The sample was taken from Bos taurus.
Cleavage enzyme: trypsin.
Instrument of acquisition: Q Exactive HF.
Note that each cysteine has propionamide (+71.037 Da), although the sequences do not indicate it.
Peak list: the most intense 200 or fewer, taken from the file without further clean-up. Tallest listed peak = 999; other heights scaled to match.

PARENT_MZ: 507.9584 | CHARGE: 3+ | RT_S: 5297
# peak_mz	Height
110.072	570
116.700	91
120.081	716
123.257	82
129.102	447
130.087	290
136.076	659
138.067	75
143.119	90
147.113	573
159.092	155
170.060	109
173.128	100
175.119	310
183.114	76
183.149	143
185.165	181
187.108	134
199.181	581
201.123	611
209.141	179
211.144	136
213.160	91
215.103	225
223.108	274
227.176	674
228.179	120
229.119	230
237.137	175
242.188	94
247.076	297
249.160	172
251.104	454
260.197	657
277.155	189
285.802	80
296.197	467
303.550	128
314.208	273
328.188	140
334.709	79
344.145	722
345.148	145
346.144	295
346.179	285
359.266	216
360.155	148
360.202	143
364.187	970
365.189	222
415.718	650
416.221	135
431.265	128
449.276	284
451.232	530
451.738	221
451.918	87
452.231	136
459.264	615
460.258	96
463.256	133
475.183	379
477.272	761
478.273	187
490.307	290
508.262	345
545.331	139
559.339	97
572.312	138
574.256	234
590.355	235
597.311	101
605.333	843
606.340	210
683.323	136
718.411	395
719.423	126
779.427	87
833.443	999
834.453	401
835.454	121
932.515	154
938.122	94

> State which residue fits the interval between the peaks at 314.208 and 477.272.
Observed difference: 163.064. Matching residue: tyrosine (Y). Residue mass: 163.063.

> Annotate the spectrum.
[(147.113, "y1"), (260.197, "y2"), (359.266, "y3"), (490.307, "y4"), (605.333, "y5"), (718.411, "y6"), (833.443, "y7"), (932.515, "y8"), (227.176, "b2"), (314.208, "b3"), (477.272, "b4"), (590.355, "b5"), (129.102, "y1-18"), (130.087, "y1-17"), (242.188, "y2-18"), (296.197, "b3-18"), (459.264, "b4-18"), (199.181, "a2"), (449.276, "a4"), (173.128, "IS-28 internal"), (183.114, "IS-18 internal"), (185.165, "LV-28 internal"), (187.108, "VD-28 internal"), (201.123, "IS internal"), (213.160, "LV internal"), (215.103, "VD internal"), (223.108, "SY-28 internal"), (229.119, "DL internal"), (247.076, "DM internal"), (249.160, "YL-28 internal"), (251.104, "SY internal"), (277.155, "YL internal"), (328.188, "LVD internal"), (344.145, "DLD internal"), (346.144, "DMV internal"), (346.179, "ISY-18 internal"), (364.187, "ISY internal"), (463.256, "SYLV internal"), (475.183, "DLDM internal"), (136.076, "imm(Y)"), (228.179, "b2 iso1"), (345.148, "DLD internal iso1"), (365.189, "ISY internal iso1"), (478.273, "b4 iso1"), (606.340, "y5 iso1"), (834.453, "y7 iso1"), (835.454, "y7 iso2")]

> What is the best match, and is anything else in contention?
IISYLVDLDMVLK (99%)

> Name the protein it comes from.
Aldehyde dehydrogenase, mitochondrial (ALDH2, P20000), residues 135 to 147.

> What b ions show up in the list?
b2, b3, b4 and b5.